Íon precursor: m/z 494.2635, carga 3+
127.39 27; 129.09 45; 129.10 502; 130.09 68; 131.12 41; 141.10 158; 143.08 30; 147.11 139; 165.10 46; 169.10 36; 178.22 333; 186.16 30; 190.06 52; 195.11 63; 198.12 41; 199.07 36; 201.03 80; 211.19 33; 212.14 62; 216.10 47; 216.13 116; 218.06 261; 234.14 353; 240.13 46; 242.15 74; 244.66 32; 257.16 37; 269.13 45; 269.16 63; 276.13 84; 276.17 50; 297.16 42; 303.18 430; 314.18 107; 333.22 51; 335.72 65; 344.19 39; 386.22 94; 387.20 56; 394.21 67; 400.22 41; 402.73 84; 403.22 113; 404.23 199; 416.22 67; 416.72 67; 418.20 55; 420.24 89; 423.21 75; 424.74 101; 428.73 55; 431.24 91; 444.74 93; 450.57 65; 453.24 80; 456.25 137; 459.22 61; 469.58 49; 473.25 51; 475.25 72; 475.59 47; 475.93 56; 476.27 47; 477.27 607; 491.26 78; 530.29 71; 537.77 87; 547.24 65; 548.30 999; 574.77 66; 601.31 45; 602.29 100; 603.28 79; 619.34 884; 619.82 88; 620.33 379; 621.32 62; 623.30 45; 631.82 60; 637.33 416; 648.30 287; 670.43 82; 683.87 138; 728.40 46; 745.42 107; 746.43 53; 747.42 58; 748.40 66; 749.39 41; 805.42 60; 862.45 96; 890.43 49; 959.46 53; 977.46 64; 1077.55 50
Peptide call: KFQSEK[GG]AAGSVSK
How sure: 0.99
PTMs: a diglycine remnant of ubiquitin on K6
Chemical formula: C63H105N19O22
Mass error: +0.3 ppm
Matched intensity: 48%
Bonds covered: 11 of 12
Protein's organism: Homo sapiens
Observed mass: 1479.769 Da
Peaks accounted for: y_1 (147.11) | y_2 (234.14) | y_3 (333.22) | y_4 (420.24) | y_5 (477.27) | y_6 (548.30) | y_7 (619.34) | y_8++ (431.24) | y_10 (1077.55) | b_2 (276.17) | b_3 (404.23) | b_4 (491.26) | b_6 (862.45) | y_1-H2O (129.10) | y_1-NH3 (130.09) | y_2-H2O (216.13) | y_4-NH3 (403.22) | y_6-H2O (530.29) | b_3-H2O (386.22) | b_3-NH3 (387.20) | b_4-H2O (473.25) | b_5-H2O (602.29) | b_5-NH3 (603.28) | b_6-NH3++ (423.21) | AA internal (143.08) | QS internal (216.10) | FQ internal (276.13) | K[GG]A internal (314.18) | SEK[GG] internal (459.22)

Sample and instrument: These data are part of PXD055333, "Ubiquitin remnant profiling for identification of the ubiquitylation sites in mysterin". Taxon: Homo sapiens. Recorded for this sample: strain: HEK293T; material: cells; genotype: mysterin RING finger and RZ finger mutant (H4014N/H4509A) overexpression; extract: K-ε-GG ubiquitin remnant peptide enrichment. Digestion enzyme: trypsin. Note that the data were acquired on Orbitrap Fusion Lumos with HCD fragmentation.